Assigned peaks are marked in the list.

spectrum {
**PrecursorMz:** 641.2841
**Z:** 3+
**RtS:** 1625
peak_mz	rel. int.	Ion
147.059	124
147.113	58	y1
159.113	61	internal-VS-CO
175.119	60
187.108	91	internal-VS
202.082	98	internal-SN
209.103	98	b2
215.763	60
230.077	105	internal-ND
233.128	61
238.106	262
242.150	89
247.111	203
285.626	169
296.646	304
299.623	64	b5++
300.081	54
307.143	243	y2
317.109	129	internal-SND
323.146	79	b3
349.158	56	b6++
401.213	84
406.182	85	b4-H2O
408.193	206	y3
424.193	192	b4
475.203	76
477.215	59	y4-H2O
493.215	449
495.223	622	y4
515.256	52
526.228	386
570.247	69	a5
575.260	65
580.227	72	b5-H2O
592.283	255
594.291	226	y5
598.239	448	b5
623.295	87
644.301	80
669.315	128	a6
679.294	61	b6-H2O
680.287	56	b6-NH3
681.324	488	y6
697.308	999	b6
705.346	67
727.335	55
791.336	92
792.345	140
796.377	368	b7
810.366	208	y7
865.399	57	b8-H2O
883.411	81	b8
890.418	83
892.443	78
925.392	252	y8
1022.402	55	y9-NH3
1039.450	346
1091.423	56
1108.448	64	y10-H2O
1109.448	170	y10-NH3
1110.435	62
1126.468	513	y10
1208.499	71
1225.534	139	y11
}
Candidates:
- HANTC[Propionamide]VVSNDESVSTC[Carbamidomethyl]K (probable)
Mods: propionamide on C5 and carbamidomethylation on C16
Monoisotopic mass: 1920.8306 Da
Precursor mass error: -0.1 ppm
Bonds covered: 15 of 16
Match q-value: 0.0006
Protein match: Inositol 2-dehydrogenase (Esi_0022_0162, D8LIK6)
Position in protein: 258-274
Observed mass: 1920.830 Da
Order taken from the database: H1-A2

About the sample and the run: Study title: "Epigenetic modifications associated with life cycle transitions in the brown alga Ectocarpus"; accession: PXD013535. Species: Ectocarpus siliculosus. Sample conditions: strain: Ec32; material: histones from isolated nuclei; extract: acid-extracted histones, SDS-PAGE gel band, protease digest. The proteins underwent trypsin digestion. Instrument and fragmentation method: Q Exactive HF-X, HCD.